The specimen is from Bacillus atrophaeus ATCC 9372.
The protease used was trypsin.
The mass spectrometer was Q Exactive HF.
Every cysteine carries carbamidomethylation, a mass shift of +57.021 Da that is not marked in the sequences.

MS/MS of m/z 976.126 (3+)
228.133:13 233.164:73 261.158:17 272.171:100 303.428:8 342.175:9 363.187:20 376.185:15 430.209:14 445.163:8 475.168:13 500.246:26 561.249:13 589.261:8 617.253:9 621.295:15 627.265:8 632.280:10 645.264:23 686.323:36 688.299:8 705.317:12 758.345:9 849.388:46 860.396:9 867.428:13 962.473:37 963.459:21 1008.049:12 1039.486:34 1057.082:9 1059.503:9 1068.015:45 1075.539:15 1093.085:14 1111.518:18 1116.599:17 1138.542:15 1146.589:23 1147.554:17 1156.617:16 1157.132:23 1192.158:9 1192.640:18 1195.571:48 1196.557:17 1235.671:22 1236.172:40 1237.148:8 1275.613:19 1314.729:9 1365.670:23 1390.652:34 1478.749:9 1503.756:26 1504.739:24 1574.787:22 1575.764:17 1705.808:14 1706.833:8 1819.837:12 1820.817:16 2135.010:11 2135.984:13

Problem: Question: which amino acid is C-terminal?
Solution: The residue is lysine (K).

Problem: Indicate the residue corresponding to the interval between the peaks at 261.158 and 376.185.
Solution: A gap of 115.027 fits aspartate (D), residue mass 115.027.

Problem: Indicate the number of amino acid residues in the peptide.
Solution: 26 residues in total.

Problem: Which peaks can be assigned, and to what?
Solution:
233.164: a2
261.158: b2
363.187: y3
376.185: b3
430.209: int(PAFN)
500.246: y4
561.249: int(PAFNM)
617.253: b6-NH3
632.280: int(PAFNMA)
686.323: y5
688.299: b7-NH3
705.317: b7
849.388: y6
962.473: y7
1059.503: y18-NH3++
1068.015: y18++
1075.539: y8
1111.518: y19++
1138.542: y20-NH3++
1146.589: y9
1195.571: y21-NH3++
1275.613: y10
1390.652: y11
1503.756: y12
1574.787: y13
1705.808: y14
1819.837: y15
2135.010: y18

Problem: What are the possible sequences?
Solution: FIDSGNASPAFNMALDEALLYWHSEK
Posterior probability: 99%
Next best: none found
Probably mixed in: DTEELGIGVGDFVSFDPR (2+, m/z 976.97): y2 272.171, b4 475.168, y5 621.295, y7 867.428, y13 1365.670, y14 1478.749